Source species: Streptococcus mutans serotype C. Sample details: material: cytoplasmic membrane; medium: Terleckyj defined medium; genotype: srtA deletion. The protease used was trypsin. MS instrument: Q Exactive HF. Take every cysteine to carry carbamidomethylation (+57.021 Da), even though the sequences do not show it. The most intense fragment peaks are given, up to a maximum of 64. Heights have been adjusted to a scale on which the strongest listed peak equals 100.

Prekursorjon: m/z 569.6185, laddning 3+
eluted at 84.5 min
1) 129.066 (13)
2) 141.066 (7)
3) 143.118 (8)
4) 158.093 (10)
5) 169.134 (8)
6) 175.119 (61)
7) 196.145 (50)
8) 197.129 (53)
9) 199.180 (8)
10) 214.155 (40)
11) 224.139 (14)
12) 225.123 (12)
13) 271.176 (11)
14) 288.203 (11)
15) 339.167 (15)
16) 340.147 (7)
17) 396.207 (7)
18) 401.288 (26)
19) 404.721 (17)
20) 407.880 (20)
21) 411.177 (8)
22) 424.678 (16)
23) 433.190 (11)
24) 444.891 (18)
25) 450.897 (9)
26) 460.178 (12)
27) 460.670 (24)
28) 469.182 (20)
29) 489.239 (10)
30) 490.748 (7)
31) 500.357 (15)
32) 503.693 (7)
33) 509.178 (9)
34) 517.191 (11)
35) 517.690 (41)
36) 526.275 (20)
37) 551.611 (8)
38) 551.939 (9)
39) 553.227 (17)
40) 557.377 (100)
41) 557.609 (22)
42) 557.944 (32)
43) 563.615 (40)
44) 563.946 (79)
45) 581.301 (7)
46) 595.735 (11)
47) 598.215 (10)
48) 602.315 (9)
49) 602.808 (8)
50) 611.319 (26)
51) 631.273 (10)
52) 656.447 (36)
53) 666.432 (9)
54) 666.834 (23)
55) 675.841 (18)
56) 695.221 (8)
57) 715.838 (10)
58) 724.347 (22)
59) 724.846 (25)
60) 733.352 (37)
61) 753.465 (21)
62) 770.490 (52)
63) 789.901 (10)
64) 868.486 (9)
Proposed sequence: unknown
Measured neutral mass: 1705.834 Da